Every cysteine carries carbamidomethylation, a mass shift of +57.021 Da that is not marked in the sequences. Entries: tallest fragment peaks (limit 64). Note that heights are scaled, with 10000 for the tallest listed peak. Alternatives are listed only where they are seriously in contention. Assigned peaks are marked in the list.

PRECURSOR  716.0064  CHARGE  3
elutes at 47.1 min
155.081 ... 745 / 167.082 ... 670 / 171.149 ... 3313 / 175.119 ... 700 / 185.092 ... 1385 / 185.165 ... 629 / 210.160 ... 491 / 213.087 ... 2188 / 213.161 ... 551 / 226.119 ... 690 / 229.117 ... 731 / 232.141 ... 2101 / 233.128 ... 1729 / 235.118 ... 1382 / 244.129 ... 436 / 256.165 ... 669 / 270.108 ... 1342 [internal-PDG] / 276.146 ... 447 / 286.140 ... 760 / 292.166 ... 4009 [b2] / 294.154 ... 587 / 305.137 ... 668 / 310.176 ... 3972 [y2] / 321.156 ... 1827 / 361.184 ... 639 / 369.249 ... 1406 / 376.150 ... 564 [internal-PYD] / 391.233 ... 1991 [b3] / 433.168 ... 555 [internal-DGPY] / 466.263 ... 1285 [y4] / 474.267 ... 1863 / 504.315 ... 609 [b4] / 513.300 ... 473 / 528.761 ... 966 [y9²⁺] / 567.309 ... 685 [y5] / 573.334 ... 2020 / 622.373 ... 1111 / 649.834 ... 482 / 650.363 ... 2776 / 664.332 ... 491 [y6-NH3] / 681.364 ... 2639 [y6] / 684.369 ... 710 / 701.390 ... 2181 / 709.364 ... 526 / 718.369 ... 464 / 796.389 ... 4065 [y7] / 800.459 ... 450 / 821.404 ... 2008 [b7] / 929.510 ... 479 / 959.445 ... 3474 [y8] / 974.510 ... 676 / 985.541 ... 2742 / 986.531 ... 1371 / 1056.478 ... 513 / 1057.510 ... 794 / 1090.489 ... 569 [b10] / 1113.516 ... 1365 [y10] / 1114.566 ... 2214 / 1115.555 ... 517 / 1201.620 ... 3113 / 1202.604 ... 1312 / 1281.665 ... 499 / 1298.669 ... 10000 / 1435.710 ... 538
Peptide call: YKVLDSDPDGPYDNTGVYK (prob. 99%)
Modified residues: none
Formula: C96H140N22O34
Intensity explained: 33%
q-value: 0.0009
Order not shown by the fragments: Y1-K2, D5-D7, P8-D9, G16-V17, Y18-K19

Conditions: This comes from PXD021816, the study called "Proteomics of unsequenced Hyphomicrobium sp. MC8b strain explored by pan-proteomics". This one is from Hyphomicrobium sp. MC8b. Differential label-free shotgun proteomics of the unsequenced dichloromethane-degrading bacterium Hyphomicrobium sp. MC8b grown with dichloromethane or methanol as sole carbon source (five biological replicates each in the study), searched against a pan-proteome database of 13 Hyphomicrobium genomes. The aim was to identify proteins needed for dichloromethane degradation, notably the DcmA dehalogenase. Recorded for this sample: strain: MC8b; material: cells; medium: mineral minimal medium; time: exponential phase; genome: PRJEB40967. Proteins were proteolysed with trypsin. Instrument: Q Exactive HF.